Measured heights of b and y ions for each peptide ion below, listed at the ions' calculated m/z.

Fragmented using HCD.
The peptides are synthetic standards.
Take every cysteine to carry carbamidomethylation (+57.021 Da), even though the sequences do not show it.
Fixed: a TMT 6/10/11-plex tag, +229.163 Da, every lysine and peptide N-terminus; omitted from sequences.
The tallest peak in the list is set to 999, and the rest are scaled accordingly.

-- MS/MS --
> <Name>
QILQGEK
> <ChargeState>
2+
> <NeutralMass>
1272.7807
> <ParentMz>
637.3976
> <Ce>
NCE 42
(358.229 999)[b(1)] (376.276 490)[y(1)] (471.313 450)[b(2)] (505.318 70)[y(2)]
(562.340 290)[y(3)] (584.397 210)[b(3)] (690.398 150)[y(4)] (712.456 140)[b(4)]
(769.477 40)[b(5)] (803.482 180)[y(5)] (916.567 80)[y(6)]

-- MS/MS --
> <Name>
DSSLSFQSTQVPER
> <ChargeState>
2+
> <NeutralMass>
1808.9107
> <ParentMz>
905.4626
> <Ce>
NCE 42
(175.119 999)[y(1)] (304.162 50)[y(2)] (345.197 769)[b(1)] (401.214 629)[y(3)]
(432.229 340)[b(2)] (500.283 160)[y(4)] (519.261 619)[b(3)] (628.341 70)[y(5)]
(632.345 410)[b(4)] (719.377 619)[b(5)] (729.389 70)[y(6)] (816.421 80)[y(7)]
(866.446 180)[b(6)] (944.480 40)[y(8)] (994.504 120)[b(7)] (1081.536 50)[b(8)]
(1091.548 50)[y(9)] (1178.580 70)[y(10)] (1182.584 30)[b(9)] (1291.664 20)[y(11)]
(1310.643 20)[b(10)] (1378.696 10)[y(12)] (1465.728 50)[y(13)]

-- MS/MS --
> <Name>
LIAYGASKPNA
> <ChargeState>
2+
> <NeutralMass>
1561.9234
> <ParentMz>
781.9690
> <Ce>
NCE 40
(204.098 40)[y(2)] (301.151 120)[y(3)] (343.254 999)[b(1)] (456.338 490)[b(2)]
(527.375 350)[b(3)] (631.897 60)[b(8)++] (658.409 70)[y(4)] (690.439 120)[b(4)]
(737.445 30)[b(10)++] (745.441 60)[y(5)] (747.460 120)[b(5)] (816.478 30)[y(6)]
(818.497 90)[b(6)] (873.499 70)[y(7)] (905.529 60)[b(7)] (1036.562 40)[y(8)]
(1107.600 50)[y(9)] (1220.684 20)[y(10)]

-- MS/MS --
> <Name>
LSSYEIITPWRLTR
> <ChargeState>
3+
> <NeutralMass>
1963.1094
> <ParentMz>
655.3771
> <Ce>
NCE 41
(175.119 430)[y(1)] (276.167 50)[y(2)] (343.254 160)[b(1)] (366.219 10)[y(5)++]
(389.251 90)[y(3)] (414.746 100)[y(6)++] (430.286 100)[b(2)] (465.269 30)[y(7)++]
(517.318 350)[b(3)] (521.811 30)[y(8)++] (578.353 130)[y(9)++] (680.382 350)[b(4)]
(724.406 30)[y(11)++] (767.922 30)[y(12)++] (788.440 20)[b(11)++] (809.424 999)[b(5)]
(811.438 490)[y(13)++] (828.484 90)[y(6)] (895.506 70)[b(13)++] (922.508 300)[b(6)]
(929.532 50)[y(7)] (1035.592 30)[b(7)] (1042.616 30)[y(8)]

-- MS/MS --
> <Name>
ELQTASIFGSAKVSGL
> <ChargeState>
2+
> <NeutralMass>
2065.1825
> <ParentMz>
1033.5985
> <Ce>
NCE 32
(359.213 569)[b(1)] (472.297 410)[b(2)] (600.355 599)[b(3)] (701.403 390)[b(4)]
(732.482 140)[y(5)] (772.440 370)[b(5)] (803.519 100)[y(6)] (846.490 999)[b(12)++]
(859.472 350)[b(6)] (890.551 80)[y(7)] (896.024 839)[b(13)++] (939.540 440)[b(14)++]
(947.572 410)[y(8)] (968.051 220)[b(15)++] (972.556 240)[b(7)] (1094.641 539)[y(9)]
(1119.625 240)[b(8)] (1207.725 120)[y(10)] (1263.678 90)[b(10)] (1294.757 240)[y(11)]
(1466.842 170)[y(13)]

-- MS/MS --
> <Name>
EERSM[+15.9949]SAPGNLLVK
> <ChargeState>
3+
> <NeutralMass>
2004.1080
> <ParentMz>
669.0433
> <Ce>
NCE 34
(322.682 100)[b(3)++] (359.213 120)[b(1)] (366.198 40)[b(4)++] (376.276 869)[y(1)]
(439.716 30)[b(5)++] (475.344 999)[y(2)] (483.232 70)[b(6)++] (485.318 210)[y(7)++]
(488.255 80)[b(2)] (518.750 210)[b(7)++] (520.837 20)[y(8)++] (567.277 30)[b(8)++]
(588.428 729)[y(3)] (595.787 50)[b(9)++] (652.809 490)[b(10)++] (701.512 190)[y(4)]
(709.351 340)[b(11)++] (759.437 20)[y(12)++] (765.893 190)[b(12)++] (815.427 80)[b(13)++]
(815.555 50)[y(5)] (823.958 60)[y(13)++] (872.577 80)[y(6)] (969.629 160)[y(7)]
(1036.493 50)[b(7)] (1040.667 50)[y(8)] (1127.699 20)[y(9)]

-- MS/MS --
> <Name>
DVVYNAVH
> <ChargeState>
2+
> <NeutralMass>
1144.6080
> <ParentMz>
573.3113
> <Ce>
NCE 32
(156.077 999)[y(1)] (255.145 140)[y(2)] (326.182 20)[y(3)] (345.197 70)[b(1)]
(440.225 20)[y(4)] (444.266 150)[b(2)] (543.334 420)[b(3)] (706.397 290)[b(4)]
(820.440 519)[b(5)] (891.477 779)[b(6)] (990.546 440)[b(7)]

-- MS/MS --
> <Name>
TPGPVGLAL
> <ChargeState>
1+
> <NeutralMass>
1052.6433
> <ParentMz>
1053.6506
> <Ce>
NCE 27
(331.218 280)[b(1)] (485.292 80)[b(3)] (569.366 60)[y(6)] (626.387 20)[y(7)]
(681.413 160)[b(5)] (723.440 999)[y(8)] (738.435 70)[b(6)] (851.519 180)[b(7)]
(922.556 150)[b(8)]

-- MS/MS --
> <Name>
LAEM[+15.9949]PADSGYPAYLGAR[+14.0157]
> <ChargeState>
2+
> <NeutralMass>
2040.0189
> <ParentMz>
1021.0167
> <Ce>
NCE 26
(189.135 120)[y(1)] (343.254 360)[b(1)] (414.291 260)[b(2)] (543.334 460)[b(3)]
(690.369 649)[b(4)] (761.430 300)[y(7)] (849.893 50)[y(16)++] (858.459 70)[b(6)]
(973.486 649)[b(7)] (981.515 110)[y(9)] (1068.547 999)[y(10)] (1117.540 60)[b(9)]
(1183.574 70)[y(11)] (1280.603 260)[b(10)] (1351.664 599)[y(13)] (1498.699 140)[y(14)]
(1627.742 70)[y(15)] (1698.779 100)[y(16)] (1852.899 80)[b(16)]

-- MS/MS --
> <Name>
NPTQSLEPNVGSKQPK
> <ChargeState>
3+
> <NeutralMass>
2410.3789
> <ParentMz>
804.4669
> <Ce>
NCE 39
(344.213 999)[b(1)] (376.276 150)[y(1)] (441.266 60)[b(2)] (473.328 709)[y(2)]
(479.826 50)[y(4)++] (523.342 50)[y(5)++] (542.314 110)[b(3)] (551.853 130)[y(6)++]
(601.387 160)[y(3)] (658.409 20)[y(8)++] (670.372 120)[b(4)] (706.935 380)[y(9)++]
(757.404 170)[b(5)] (771.456 40)[y(10)++] (827.998 20)[y(11)++] (870.488 90)[b(6)]
(871.514 60)[y(12)++] (906.007 20)[b(13)++] (935.544 10)[y(13)++] (970.036 40)[b(14)++]
(986.067 10)[y(14)++] (999.531 190)[b(7)] (1034.594 60)[y(15)++] (1045.677 30)[y(5)]
(1102.698 80)[y(6)] (1201.767 10)[y(7)] (1210.627 20)[b(9)] (1412.863 50)[y(9)]

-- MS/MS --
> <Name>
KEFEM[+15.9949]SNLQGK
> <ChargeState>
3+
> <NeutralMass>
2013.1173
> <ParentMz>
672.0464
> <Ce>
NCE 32
(358.739 200)[b(2)++] (376.276 133)[y(1)] (432.273 133)[b(3)++] (433.297 999)[y(2)]
(496.794 599)[b(4)++] (561.356 999)[y(3)] (570.312 200)[b(5)++] (613.828 133)[b(6)++]
(670.850 666)[b(7)++] (674.440 400)[y(4)] (727.392 400)[b(8)++] (788.483 200)[y(5)]
(791.421 200)[b(9)++] (875.515 200)[y(6)] (992.582 133)[b(4)]